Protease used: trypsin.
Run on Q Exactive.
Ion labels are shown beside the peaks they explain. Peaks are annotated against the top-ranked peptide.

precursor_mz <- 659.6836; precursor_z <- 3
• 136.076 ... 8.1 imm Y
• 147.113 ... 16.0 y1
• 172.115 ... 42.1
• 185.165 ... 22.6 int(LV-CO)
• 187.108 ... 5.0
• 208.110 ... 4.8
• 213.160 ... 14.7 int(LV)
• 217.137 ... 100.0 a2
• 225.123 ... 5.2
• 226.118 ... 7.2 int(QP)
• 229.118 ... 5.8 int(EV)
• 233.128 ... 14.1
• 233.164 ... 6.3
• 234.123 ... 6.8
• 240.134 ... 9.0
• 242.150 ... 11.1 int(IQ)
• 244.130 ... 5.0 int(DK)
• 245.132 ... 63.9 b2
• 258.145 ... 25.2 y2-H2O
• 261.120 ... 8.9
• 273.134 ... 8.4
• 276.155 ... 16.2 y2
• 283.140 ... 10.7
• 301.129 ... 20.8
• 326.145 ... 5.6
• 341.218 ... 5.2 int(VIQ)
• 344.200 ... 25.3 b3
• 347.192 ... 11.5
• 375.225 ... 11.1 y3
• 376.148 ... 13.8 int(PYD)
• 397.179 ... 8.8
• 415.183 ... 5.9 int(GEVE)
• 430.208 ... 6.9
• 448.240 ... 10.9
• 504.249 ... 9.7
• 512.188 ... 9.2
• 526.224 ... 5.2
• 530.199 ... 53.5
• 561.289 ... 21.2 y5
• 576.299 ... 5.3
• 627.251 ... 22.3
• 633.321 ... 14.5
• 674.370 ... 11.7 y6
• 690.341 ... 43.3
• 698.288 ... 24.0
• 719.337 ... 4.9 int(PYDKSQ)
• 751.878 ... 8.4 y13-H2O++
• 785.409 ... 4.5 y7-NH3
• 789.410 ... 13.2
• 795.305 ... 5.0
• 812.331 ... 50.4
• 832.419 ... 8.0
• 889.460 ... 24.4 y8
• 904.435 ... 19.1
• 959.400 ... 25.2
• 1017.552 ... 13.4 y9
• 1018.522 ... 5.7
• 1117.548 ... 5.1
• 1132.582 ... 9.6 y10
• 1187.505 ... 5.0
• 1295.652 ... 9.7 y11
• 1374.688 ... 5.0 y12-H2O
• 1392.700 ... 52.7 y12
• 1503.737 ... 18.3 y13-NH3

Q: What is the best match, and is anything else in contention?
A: MLVIQPYDKSQIGEVEK
ID confidence: secure
Likely co-fragmented peptide: HYGGDPANFLDVGGGATAEK [z=3] - 301.129 b2, 347.192 y3, 448.240 y4, 530.199 b5, 576.299 y6, 627.251 b6, 633.321 y7, 690.341 y8, 698.288 b7, 789.410 y9, 812.331 b8, 904.435 y10, 959.400 b9, 1187.505 b11